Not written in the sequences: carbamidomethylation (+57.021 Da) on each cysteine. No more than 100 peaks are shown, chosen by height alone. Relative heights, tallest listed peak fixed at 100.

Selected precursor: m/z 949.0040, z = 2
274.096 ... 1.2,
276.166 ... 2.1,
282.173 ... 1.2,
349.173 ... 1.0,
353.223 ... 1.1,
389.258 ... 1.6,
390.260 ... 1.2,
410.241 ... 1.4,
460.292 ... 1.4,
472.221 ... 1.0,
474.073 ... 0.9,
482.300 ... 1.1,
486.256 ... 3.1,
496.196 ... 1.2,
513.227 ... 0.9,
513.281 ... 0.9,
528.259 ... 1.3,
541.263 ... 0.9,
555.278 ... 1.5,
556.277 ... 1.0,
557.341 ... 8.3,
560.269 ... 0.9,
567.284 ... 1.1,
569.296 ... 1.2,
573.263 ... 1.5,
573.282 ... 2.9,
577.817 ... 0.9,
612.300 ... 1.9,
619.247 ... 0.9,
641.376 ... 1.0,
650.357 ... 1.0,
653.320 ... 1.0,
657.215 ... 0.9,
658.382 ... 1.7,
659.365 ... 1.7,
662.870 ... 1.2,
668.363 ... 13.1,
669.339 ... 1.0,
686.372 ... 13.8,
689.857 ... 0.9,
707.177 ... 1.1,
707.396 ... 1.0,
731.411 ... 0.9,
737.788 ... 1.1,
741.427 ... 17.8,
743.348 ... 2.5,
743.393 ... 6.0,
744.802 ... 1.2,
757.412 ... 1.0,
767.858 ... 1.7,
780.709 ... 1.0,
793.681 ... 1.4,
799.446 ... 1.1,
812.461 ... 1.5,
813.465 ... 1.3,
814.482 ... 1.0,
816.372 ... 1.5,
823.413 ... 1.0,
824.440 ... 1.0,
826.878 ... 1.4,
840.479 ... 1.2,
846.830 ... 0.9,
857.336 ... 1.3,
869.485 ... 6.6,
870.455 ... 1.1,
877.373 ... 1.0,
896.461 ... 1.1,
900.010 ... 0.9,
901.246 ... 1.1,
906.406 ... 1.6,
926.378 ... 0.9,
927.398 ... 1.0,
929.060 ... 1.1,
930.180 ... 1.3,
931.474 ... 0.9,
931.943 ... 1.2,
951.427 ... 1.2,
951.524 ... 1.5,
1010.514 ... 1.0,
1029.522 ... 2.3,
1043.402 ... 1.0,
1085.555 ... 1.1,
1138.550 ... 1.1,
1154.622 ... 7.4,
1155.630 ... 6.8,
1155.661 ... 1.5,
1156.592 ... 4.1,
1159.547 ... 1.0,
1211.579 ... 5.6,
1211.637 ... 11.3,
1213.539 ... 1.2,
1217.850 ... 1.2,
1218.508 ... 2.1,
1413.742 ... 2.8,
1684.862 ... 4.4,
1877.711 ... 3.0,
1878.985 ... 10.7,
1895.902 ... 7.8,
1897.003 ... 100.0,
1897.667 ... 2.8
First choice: VLSADSLGPTSGAPSPAITR
Confidence: 99%
Modifications: none
Formula: C81H137N23O29
Share of listed intensity explained: 67%
Cleavages seen: 12 of 19
Source protein: Proline rich 36 (Prr36, E9PV26)
Species: Mus musculus
Precursor neutral mass: 1895.993 Da
Order not shown by the fragments: V1-L2, S3-D5, P9-S11, P14-S15, T19-R20
Peak assignments: 276.166 y(2), 389.258 y(3), 460.292 y(4), 557.341 y(5), 741.427 y(7), 812.461 y(8), 869.485 y(9), 1154.622 y(12), 577.817 y(12) 2+, 1211.637 y(13), 662.870 y(14) 2+, 1684.862 y(18), 486.256 b(5), 573.282 b(6), 686.372 b(7), 743.393 b(8), 1085.555 b(12), 1156.592 b(13), 569.296 y(12)-NH3 2+, 353.223 b(4)-H2O, 555.278 b(6)-H2O, 668.363 b(7)-H2O, 1010.514 b(11)-H2O, 658.382 a(7), 1897.003 precursor, 556.277 b(6)-H2O isotope, 813.465 y(8) isotope, 1155.630 y(12) isotope

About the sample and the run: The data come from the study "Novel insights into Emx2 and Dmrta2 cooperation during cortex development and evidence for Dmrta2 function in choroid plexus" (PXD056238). Origin (species): Mus musculus. Digestion: trypsin. Instrument | timsTOF Pro.